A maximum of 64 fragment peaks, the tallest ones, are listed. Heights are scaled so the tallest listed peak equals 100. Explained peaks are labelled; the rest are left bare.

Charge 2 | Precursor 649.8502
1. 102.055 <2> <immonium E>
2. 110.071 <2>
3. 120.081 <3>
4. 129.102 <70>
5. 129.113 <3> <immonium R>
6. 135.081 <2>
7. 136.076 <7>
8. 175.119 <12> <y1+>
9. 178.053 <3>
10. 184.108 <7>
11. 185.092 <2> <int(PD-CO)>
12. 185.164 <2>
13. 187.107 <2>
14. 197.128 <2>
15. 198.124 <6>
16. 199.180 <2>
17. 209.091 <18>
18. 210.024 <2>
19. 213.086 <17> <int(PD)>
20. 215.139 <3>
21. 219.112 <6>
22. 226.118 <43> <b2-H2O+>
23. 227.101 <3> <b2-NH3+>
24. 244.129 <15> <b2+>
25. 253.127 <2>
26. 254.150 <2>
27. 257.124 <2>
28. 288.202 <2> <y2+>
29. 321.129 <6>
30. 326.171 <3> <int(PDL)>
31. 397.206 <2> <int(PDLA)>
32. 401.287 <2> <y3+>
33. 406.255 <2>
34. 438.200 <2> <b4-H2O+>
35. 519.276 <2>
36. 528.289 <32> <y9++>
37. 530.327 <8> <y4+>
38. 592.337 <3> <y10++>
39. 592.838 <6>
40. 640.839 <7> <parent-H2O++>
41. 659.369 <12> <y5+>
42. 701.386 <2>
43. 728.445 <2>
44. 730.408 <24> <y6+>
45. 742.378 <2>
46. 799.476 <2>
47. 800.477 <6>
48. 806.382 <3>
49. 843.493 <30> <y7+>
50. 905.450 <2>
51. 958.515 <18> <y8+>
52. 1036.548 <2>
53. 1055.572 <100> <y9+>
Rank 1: DKPDLAEEILR
Probability correct: 0.99
Lower-ranked matches: none
Modified residues: none
Elemental formula: C56H95N15O20
Calculated mass: 1297.6878 Da
Bond coverage: 10 of 10
Protein match: YbaB/EbfC DNA-binding family protein (RAM_47800, A0A9R0PJ49)
Protein positions: 64-74
Species: Amycolatopsis mediterranei
Neutral mass: 1297.686 Da
Residues the ladder does not order: none

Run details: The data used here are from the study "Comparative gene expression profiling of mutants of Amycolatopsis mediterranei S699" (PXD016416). Organism(s): Amycolatopsis mediterranei S699. Sample details: material: cells. Proteolysis was carried out with trypsin. Spectra were acquired on Q Exactive.